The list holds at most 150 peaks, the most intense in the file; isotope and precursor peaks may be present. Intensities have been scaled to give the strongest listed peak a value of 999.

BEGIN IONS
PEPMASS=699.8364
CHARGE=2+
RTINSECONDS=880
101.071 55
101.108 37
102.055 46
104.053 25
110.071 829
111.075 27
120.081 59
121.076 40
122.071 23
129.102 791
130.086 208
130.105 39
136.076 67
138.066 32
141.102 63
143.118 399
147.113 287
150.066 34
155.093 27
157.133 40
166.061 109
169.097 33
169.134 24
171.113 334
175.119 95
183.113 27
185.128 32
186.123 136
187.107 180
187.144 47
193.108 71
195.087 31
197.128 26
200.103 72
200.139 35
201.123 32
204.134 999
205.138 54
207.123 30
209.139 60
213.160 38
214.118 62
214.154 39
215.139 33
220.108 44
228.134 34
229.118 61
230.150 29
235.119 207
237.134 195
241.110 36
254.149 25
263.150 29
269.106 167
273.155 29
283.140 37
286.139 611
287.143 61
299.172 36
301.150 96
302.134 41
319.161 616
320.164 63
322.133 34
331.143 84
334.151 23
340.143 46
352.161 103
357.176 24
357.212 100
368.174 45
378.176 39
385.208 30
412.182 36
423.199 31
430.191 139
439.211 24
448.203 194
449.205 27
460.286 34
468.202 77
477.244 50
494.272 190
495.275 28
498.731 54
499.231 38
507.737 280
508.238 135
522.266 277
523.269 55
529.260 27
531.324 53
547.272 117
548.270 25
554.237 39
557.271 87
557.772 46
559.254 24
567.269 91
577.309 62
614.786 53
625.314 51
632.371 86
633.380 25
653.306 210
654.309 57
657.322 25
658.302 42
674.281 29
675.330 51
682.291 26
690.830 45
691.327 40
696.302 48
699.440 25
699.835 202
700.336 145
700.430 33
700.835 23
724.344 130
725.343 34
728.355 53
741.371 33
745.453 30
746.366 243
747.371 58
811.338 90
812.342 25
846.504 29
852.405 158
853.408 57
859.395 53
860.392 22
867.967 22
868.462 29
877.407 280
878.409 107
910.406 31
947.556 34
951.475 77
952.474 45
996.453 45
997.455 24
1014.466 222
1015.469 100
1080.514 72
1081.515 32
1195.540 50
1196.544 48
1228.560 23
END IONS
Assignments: 147.113 -> y1, 204.134 -> y2, 319.161 -> y3, 448.203 -> y4, 547.272 -> y5, 675.330 -> y6, 746.366 -> y7, 877.407 -> y8, 439.211 -> y8++, 1014.466 -> y9, 507.737 -> y9++, 557.271 -> y10++, 1228.560 -> y11, 614.786 -> y11++, 171.113 -> b2, 286.139 -> b3, 385.208 -> b4, 522.266 -> b5, 653.306 -> b6, 724.344 -> b7, 852.405 -> b8, 951.475 -> b9, 1080.514 -> b10, 1195.540 -> b11, 129.102 -> y1-H2O, 130.086 -> y1-NH3, 186.123 -> y2-H2O, 187.107 -> y2-NH3, 301.150 -> y3-H2O, 302.134 -> y3-NH3, 430.191 -> y4-H2O, 529.260 -> y5-H2O, 657.322 -> y6-H2O, 658.302 -> y6-NH3, 728.355 -> y7-H2O, 859.395 -> y8-H2O, 996.453 -> y9-H2O, 498.731 -> y9-H2O++, 143.118 -> a2, 357.212 -> a4, 494.272 -> a5, 625.314 -> a6, 690.830 -> precursor-H2O++, 699.835 -> precursor++, 200.103 -> internal-AQ, 200.139 -> internal-QV-CO, 201.123 -> internal-LD-CO, 209.139 -> internal-VH-CO, 228.134 -> internal-QV, 229.118 -> internal-LD, 237.134 -> internal-VH, 241.110 -> internal-HM-CO, 269.106 -> internal-HM, 299.172 -> internal-AQV, 331.143 -> internal-MAQ, 340.143 -> internal-HMA, 352.161 -> internal-DVH, 357.176 -> internal-QVE, 368.174 -> internal-VHM, 468.202 -> internal-HMAQ, 101.071 -> imm. Q, 101.108 -> imm. K, 102.055 -> imm. E, 104.053 -> imm. M, 110.071 -> imm. H, 111.075 -> imm. H isotope, 130.105 -> y1-H2O isotope, 205.138 -> y2 isotope, 287.143 -> b3 isotope, 320.164 -> y3 isotope, 449.205 -> y4 isotope, 495.275 -> a5 isotope, 499.231 -> y9-H2O++ isotope, 508.238 -> y9++ isotope, 523.269 -> b5 isotope, 557.772 -> y10++ isotope, 654.309 -> b6 isotope, 691.327 -> precursor-H2O++ isotope, 700.336 -> precursor++ isotope, 700.835 -> precursor++ 2nd isotope, 725.343 -> b7 isotope, 747.371 -> y7 isotope, 853.408 -> b8 isotope, 860.392 -> y8-H2O isotope, 878.409 -> y8 isotope, 952.474 -> b9 isotope, 997.455 -> y9-H2O isotope, 1015.469 -> y9 isotope, 1081.515 -> b10 isotope, 1196.544 -> b11 isotope
Assignment: GLDVHMAQVEN[Deamidated]GK
Conf.: very high
Mods: deamidation on N11
Chemical formula: C58H95N17O21S
Precursor mass error: -1.9 ppm
Matched intensity: 82%
Bond coverage: 11 of 12
Protein: Coenzyme F420 hydrogenase subunit alpha (frhA, P19496)
Order not shown by the fragments: G1-L2

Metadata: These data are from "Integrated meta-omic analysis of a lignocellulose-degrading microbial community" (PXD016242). Sample conditions: organism: SEM1b microbial consortium (Ruminiclostridium thermocellum, Coprothermobacter proteolyticus, Methanothermobacter thermautotrophicus and others); material: cells from culture; medium: spruce cellulose medium; time: 13 h. Protease for the digest: trypsin. Fragment spectra were generated by HCD and measured on Q Exactive.